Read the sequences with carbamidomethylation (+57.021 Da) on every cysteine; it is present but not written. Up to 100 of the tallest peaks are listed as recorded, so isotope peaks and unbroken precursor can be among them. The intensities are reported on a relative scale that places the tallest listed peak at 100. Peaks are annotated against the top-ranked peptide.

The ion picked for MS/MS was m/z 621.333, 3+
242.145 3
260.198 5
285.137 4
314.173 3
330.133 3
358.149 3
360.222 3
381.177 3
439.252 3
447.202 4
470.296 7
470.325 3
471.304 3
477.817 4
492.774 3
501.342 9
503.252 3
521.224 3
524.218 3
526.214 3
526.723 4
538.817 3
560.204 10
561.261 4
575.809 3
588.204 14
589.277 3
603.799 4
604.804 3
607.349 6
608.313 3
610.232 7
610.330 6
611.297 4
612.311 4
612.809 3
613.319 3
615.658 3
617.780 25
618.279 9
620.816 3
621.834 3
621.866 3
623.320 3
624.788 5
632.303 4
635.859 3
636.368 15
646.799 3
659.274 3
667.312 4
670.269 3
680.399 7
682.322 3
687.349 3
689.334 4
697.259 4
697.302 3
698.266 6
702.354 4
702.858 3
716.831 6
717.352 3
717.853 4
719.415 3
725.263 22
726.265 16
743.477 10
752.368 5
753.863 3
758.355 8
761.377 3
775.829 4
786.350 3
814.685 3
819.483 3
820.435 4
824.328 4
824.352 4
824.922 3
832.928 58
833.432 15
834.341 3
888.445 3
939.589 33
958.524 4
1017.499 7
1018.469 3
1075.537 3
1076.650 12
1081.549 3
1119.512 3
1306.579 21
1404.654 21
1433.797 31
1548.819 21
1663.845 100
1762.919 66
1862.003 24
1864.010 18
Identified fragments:
m/z 260.198: y2
m/z 314.173: b3
m/z 330.133: int(VDD)
m/z 470.296: y9²⁺
m/z 501.342: y5
m/z 607.349: y11²⁺
m/z 615.658: parent-NH3³⁺
m/z 624.788: b11²⁺
m/z 635.859: y12²⁺
m/z 743.477: y7
m/z 752.368: b14²⁺
m/z 758.355: a7
m/z 786.350: b7
m/z 939.589: y9
m/z 1076.650: y10
m/z 1119.512: b10
m/z 1433.797: y13
m/z 1548.819: y14
m/z 1663.845: y15
m/z 1762.919: y16
Peptide matches: {"VVDDYGHHPVEIAAVLK": 0.99}
PTMs: none | Chemical formula: C85H132N22O25 | Monoisotopic mass: 1860.9734 Da | Backbone bonds with an ion: 13 of 16 | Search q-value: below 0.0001 | Source protein: UDP-N-acetylmuramate--L-alanine ligase (murC, B8H086) | Protein's organism: Caulobacter vibrioides | Residues the ladder does not order: P9-V10, L16-K17

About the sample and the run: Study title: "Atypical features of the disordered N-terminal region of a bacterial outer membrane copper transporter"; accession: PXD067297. The sample under study is from Caulobacter vibrioides NA1000. The sample: strain: NA1000; medium: PYE. Digestion: trypsin. Measured on timsTOF Pro.